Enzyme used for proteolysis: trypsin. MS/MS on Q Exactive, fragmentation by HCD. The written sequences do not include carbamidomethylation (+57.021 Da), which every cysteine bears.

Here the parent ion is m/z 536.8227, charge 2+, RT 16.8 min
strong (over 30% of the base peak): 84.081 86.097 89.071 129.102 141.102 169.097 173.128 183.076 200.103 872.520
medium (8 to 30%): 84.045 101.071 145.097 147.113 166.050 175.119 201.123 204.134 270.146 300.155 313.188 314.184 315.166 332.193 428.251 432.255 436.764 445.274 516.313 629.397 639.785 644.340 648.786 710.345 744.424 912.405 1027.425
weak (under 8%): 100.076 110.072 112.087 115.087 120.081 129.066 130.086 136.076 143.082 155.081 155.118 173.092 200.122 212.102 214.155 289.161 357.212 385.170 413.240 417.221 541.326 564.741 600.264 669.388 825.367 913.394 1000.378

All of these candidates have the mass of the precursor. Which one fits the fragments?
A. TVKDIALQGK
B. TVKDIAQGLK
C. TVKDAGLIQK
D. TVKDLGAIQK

Pick A, TVKDIALQGK.

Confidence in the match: very strong
Peak annotations:
m/z 173.128: a2+
m/z 129.102: y1-H2O+
m/z 84.081: K-NH3 immonium
m/z 872.520: y8+
m/z 86.097: L/I immonium
m/z 744.424: y7+
m/z 204.134: y2+
m/z 436.764: y8++
m/z 101.071: Q immonium
m/z 516.313: y5+
m/z 428.251: y4-NH3+
m/z 201.123: b2+
m/z 629.397: y6+
m/z 147.113: y1+
m/z 332.193: y3+
m/z 300.155: int(DIA)
m/z 315.166: y3-NH3+
m/z 314.184: y3-H2O+
m/z 445.274: y4+
m/z 84.045: Q-NH3 immonium
m/z 130.086: y1-NH3+
m/z 357.212: int(KDI)
m/z 413.240: int(DIAL)
Looks chimeric with: AQIPATDSDYDREK/3 at m/z 536.92, with b2+ 200.103, b3+ 313.188, y3+ 432.255, y5+ 710.345, y6+ 825.367, y7+ 912.405